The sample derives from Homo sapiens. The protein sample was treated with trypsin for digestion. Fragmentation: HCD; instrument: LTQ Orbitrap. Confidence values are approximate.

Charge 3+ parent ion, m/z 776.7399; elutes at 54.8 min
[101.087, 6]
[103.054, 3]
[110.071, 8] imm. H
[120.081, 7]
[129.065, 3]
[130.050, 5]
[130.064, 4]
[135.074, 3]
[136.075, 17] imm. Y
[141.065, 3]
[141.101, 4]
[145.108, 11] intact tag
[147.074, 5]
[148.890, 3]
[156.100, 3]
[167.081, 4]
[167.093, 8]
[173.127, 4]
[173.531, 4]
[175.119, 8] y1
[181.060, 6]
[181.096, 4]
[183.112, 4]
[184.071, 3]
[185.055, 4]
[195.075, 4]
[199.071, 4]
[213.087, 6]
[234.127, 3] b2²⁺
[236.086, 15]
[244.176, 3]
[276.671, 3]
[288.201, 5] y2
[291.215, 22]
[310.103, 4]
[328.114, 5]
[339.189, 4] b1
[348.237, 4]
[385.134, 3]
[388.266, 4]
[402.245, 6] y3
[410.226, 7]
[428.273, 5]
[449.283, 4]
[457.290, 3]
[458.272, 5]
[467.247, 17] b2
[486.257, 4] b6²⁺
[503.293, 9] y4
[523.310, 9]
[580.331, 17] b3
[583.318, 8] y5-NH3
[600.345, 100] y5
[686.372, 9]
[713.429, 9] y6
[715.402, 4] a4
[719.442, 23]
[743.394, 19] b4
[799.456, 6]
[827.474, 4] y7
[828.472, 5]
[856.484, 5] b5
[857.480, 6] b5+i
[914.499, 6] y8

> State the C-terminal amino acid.
The residue is arginine (R).

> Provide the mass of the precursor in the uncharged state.
2327.198 Da, which is the difference m/z − 1.00728 multiplied by 3.

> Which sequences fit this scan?
[+144.1021]-H[+57.0215]QLYIDETVNSNIPTNLR
Probability: 90%

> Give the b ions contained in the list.
b1, b2, b3, b4, b5 and b6.

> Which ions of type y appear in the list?
y1, y2, y3, y4, y5, y6, y7 and y8.

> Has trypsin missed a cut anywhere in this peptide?
Count: 0.